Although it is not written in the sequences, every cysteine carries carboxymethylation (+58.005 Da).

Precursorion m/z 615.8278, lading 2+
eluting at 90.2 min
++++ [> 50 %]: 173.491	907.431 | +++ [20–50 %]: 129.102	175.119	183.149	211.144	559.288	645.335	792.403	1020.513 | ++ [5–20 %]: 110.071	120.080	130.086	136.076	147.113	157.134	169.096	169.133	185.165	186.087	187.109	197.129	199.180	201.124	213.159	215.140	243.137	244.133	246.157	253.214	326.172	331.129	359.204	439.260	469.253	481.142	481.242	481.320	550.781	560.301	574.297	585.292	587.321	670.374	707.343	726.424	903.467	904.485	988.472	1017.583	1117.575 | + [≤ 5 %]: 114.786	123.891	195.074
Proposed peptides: {"LPLDFANTPSR": "near certain"}
Mods: none | Calculated monoisotopic mass: 1229.6404 Da | Explained intensity: 46% | Bonds covered: 8 of 10 | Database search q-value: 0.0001 | Organism: Homo sapiens | Neutral mass: 1229.641 Da | Residues whose order the peaks leave open: N7-T8, P9-S10
Fragment annotation: 120.080 is imm. F | 175.119 is y1 | 183.149 is a2 | 186.087 is internal AN | 211.144 is b2 | 326.172 is internal PLD | 359.204 is y3 | 439.260 is b4 | 550.781 is y10-17^2 | 559.288 is y10^2 | 574.297 is y5 | 645.335 is y6 | 792.403 is y7 | 907.431 is y8 | 1020.513 is y9 | 1117.575 is y10

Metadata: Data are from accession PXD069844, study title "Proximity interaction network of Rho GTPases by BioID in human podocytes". The sample was sourced from Homo sapiens. Experimental condition: material: immortalized podocytes, streptavidin pulldown; treatment: BioID bait Rac1; genotype: nucleotide-free mutant. Proteins were proteolysed with trypsin. MS instrument: Orbitrap Fusion.